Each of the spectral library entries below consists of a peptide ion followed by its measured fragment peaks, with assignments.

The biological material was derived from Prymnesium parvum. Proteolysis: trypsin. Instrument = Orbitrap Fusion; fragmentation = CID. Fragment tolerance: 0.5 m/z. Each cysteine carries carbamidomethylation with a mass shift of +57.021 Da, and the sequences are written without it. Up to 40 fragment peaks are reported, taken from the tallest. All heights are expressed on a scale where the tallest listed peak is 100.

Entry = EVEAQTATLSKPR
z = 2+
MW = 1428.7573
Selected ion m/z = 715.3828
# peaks
248.2/8
272.1/35 [y2]
329.0/9
340.2/21 [b3-H2O]
359.1/70
398.2/9
400.2/10 [y3]
411.3/10 [b4-H2O]
413.3/9
416.3/41
472.2/9
487.4/32 [y4]
504.2/8
512.3/12
537.1/13 [y10++]
584.3/9
600.4/24 [y5]
601.3/22
601.8/25 [y11++]
640.2/9 [b6-H2O]
655.3/9
656.8/8
693.0/9
697.5/46
698.4/35
701.4/37 [y6]
706.4/91 [parent-H2O++]
707.0/100
707.6/18
772.4/26 [y7]
873.5/51 [y8]
874.5/18 [y8 M+1]
892.6/9
944.3/10
1001.6/32 [y9]
1053.8/11
1054.6/10
1071.5/42
1072.6/40 [y10]
1174.6/8
Probability: 99%